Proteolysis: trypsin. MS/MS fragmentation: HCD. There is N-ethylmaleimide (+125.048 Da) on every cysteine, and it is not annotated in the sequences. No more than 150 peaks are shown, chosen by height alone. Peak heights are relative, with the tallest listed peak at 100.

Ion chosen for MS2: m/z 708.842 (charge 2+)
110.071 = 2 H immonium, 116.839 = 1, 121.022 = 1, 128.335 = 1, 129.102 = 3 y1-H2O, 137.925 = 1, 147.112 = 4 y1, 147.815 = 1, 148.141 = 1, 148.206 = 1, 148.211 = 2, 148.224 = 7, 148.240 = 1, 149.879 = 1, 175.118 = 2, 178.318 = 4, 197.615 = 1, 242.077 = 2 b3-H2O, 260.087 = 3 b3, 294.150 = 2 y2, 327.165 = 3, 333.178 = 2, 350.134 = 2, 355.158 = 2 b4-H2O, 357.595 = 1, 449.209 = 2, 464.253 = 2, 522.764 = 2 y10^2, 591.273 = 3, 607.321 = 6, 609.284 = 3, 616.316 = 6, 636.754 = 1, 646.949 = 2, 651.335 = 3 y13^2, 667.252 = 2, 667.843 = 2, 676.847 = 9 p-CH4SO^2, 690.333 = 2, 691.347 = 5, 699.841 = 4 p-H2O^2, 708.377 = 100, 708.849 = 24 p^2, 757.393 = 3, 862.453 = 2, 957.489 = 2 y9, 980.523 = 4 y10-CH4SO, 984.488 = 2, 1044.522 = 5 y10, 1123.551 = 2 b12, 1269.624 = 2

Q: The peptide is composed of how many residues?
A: 14 residues long.

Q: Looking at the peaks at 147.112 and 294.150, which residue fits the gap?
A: The gap equals 147.038 and corresponds to methionine (M) with oxidation, which has a residue mass of 147.035.

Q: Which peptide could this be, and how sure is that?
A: DGSISAEHGLGVM(ox)K
Conf.: almost certain, 99%

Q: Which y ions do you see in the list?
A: y1, y2, y9, y10 and y13.